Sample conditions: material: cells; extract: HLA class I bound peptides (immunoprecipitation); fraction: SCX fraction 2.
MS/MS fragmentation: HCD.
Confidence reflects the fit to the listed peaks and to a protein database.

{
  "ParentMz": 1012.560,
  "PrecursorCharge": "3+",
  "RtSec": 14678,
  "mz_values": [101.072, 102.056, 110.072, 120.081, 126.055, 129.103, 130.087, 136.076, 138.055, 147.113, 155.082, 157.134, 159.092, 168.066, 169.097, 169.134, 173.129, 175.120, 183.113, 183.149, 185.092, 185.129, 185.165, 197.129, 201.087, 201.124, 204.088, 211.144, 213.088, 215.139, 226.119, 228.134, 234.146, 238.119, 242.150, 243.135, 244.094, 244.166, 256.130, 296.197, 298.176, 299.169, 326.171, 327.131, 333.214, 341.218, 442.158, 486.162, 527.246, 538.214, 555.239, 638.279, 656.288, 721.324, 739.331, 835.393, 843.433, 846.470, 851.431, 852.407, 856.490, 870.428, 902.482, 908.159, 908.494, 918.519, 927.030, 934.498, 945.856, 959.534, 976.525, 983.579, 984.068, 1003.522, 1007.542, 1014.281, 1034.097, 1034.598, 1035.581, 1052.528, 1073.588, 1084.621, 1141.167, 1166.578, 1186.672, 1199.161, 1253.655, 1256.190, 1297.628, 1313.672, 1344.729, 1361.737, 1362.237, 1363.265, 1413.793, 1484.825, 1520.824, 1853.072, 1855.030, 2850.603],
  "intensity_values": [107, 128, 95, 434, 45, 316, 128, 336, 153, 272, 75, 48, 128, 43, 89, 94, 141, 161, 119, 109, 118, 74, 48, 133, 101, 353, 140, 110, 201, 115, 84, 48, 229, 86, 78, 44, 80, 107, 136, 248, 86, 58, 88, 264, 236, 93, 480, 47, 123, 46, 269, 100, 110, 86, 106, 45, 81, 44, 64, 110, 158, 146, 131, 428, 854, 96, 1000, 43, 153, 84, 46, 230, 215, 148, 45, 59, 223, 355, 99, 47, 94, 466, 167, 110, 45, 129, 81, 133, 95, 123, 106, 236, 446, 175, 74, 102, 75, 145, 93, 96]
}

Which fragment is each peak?
102.06 [immonium E] | 129.10 [y1-18] | 130.09 [y1-17] | 147.11 [y1] | 173.13 [a2] | 183.11 [b2-18] | 201.12 [b2] | 234.15 [y2] | 238.12 [internal PAS-18] | 256.13 [internal PAS] | 296.20 [b3-18] | 298.18 [internal SLP] | 299.17 [internal IAN] | 326.17 [internal LPD] | 327.13 [internal PDN] | 333.21 [y3] | 341.22 [internal NLI] | 442.16 [internal PDND] | 555.24 [internal PDNDL] | 656.29 [internal PDNDLT] | 846.47 [y7] | 908.16 [y25(3+)] | 908.49 [y25(3+) 13C] | 918.52 [y17-17(2+)] | 927.03 [y17(2+)] | 945.86 [y26(3+)] | 983.58 [y18(2+)] | 1034.10 [y19(2+)] | 1034.60 [y19(2+) 13C] | 1052.53 [b10-18] | 1073.59 [y9] | 1084.62 [y20(2+)] | 1141.17 [y21(2+)] | 1186.67 [y10] | 1361.74 [y25(2+)] | 1362.24 [y25(2+) 13C]

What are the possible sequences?
LSLPDNDLTTLPASIANLINLRELDVSK [99%]